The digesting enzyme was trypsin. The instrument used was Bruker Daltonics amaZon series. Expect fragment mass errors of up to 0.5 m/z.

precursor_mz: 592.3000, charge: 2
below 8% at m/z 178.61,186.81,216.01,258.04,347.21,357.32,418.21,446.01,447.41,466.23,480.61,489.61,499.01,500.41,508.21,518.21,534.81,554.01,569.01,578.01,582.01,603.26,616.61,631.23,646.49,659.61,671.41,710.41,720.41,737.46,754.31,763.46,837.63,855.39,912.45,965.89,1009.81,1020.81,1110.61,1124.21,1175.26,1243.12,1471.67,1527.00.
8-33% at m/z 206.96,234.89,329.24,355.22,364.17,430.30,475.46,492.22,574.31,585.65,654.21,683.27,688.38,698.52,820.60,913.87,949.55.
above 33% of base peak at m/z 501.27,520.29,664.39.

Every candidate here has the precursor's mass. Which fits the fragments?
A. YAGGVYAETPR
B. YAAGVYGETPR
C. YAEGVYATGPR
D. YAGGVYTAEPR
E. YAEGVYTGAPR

C: YAEGVYATGPR. Matches among the b and y ions: 7 for A, 6 for B, 17 for C, 7 for D and 13 for E.

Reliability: firm
Peak annotations: 329.24 y3; 347.21 b3-17; 364.17 b3; 430.30 y4; 475.46 y9(2+); 492.22 a5; 501.27 y5; 520.29 b5; 646.49 y6-18; 664.39 y6; 683.27 b6; 754.31 b7; 763.46 y7; 820.60 y8; 855.39 b8; 912.45 b9; 949.55 y9